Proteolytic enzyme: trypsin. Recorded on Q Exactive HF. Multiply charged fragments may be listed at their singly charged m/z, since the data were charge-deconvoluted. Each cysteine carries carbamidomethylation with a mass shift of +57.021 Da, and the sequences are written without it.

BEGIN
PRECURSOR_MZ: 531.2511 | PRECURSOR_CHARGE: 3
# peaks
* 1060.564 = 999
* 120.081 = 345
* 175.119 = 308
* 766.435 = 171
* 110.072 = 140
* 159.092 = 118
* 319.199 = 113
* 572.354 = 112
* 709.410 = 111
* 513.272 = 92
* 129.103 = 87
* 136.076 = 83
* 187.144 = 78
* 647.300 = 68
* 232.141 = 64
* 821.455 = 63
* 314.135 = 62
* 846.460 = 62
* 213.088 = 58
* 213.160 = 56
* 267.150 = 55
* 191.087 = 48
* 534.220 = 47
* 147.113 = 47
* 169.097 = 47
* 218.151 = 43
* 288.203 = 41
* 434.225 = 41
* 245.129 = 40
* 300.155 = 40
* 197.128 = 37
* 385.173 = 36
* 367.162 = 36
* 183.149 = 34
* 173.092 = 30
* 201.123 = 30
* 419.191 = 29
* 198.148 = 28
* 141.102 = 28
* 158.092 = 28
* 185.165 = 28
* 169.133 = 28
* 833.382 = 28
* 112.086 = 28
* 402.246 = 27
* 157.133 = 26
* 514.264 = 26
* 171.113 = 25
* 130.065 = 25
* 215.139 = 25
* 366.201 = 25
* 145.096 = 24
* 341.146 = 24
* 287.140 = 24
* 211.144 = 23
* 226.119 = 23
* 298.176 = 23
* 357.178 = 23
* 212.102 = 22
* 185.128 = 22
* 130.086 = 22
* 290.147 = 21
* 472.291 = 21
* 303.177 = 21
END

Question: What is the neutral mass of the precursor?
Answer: Using (m/z − 1.00728) × 3, the mass is 1590.731 Da.

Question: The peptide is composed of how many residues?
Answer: 14 amino acid residues.

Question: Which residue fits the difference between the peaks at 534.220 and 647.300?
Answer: They sit 113.080 apart, and that matches leucine or isoleucine (L/I) (residue mass 113.084).

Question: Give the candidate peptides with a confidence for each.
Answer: ATGDPAVFWLDEDR (0.99)

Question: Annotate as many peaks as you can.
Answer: 175.119 y1 | 290.147 y2 | 419.191 y3 | 534.220 y4 | 647.300 y5 | 833.382 y6 | 173.092 b2 | 158.092 y1-NH3 | 212.102 b3-H2O | 145.096 a2 | 341.146 int GDPA | 112.086 Imm-R-NH3 | 120.081 Imm-F | 159.092 Imm-W

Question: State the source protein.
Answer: Isocitrate dehydrogenase [NADP] (icd2, A0ABY3ZAJ5), residues 477 to 490.

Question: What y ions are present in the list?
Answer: y1, y2, y3, y4, y5 and y6.

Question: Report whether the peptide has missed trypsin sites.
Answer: None present.